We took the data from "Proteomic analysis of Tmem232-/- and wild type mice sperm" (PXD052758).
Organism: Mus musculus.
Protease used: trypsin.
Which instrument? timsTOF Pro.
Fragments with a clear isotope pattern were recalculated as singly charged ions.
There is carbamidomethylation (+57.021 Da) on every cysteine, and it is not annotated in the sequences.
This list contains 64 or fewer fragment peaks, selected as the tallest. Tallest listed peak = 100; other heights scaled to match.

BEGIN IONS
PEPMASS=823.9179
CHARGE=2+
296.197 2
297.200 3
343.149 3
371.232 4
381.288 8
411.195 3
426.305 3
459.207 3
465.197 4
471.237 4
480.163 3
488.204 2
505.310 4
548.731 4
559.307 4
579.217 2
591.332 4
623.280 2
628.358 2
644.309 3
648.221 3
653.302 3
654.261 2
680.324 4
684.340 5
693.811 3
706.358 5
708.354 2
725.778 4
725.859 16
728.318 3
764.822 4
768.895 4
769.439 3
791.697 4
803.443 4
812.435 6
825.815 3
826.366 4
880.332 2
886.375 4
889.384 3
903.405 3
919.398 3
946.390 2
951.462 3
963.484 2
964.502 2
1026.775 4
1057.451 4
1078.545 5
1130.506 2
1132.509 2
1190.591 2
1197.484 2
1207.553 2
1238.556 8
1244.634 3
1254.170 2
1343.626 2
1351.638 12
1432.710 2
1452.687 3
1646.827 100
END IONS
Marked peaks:
b(3) 296.197
b(8)^2 471.237
y(5) 591.332
b(6) 684.340
y(6) 706.358
y(12)^2 725.859
b(7) 812.435
y(8) 963.484
y(9) 1078.545
y(10) 1238.556
y(11) 1351.638
y(12)-H2O 1432.710
prec 1646.827
Best hit: PVVICDKEDTETIK, probability 99%
Monoisotopic mass: 1645.8233 Da
Precursor mass error: -1.2 ppm
Cleavages seen: 8 of 13
Source protein: Glutamine--fructose-6-phosphate aminotransferase [isomerizing] 1 (Gfpt1, P47856)
Protein positions: 632-645
Protein's organism: Mus musculus
Residues the ladder does not order: P1-V2, T10-K14